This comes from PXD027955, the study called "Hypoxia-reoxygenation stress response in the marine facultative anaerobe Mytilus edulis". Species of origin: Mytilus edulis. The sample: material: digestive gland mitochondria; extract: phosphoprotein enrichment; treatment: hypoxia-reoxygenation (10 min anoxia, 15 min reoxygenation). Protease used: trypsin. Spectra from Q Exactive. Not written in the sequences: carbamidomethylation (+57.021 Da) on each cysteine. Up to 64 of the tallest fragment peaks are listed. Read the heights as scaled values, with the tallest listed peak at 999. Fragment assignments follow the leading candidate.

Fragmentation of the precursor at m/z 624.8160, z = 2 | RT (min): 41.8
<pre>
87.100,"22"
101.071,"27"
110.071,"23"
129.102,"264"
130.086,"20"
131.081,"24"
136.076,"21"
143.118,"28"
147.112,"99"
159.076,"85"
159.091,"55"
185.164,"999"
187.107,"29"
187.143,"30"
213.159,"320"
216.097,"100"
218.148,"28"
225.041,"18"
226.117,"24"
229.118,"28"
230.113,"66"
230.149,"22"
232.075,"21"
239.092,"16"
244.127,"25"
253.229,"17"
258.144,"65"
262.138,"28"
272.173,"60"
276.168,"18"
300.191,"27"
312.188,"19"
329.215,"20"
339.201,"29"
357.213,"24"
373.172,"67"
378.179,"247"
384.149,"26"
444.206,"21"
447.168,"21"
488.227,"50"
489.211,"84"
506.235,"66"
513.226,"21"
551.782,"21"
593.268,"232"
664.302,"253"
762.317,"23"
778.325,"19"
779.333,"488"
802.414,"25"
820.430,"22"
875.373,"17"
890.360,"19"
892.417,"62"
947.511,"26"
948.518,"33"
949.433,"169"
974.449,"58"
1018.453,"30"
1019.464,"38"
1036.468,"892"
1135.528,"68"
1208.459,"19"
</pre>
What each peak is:
y(1) +K: 147.112
y(2) +A: 218.148
y(3) +C: 378.179
y(4) +Q: 506.235
y(5) +S: 593.268
y(6) +A: 664.302
y(7) +D: 779.333
y(8) +I: 892.417
y(9) +G: 949.433
y(10) +S: 1036.468
y(11) +V: 1135.528
b(2) +IV: 213.159
b(3) +S: 300.191
b(4) +G: 357.213
y(1)-H2O: 129.102
y(1)-NH3: 130.086
y(4)-H2O: 488.227
y(4)-NH3: 489.211
y(7)-NH3: 762.317
y(10)-H2O: 1018.453
b(4)-H2O: 339.201
a(2): 185.164
a(4): 329.215
int. AS-CO: 131.081
int. AS: 159.076
int. VS: 187.107
int. SQ: 216.097
int. VSG-H2O: 226.117
int. ID: 229.118
int. CA: 232.075
int. VSG: 244.127
int. SGI: 258.144
int. SGID: 373.172
immonium Q: 101.071
y(10)-H2O 13C: 1019.464
Matches:
* IVSGIDASQCAK [secure, 99%]
Error: -0.4 ppm
Explained intensity: 86%
Cleavages seen: 11 of 11
Observed mass: 1247.617 Da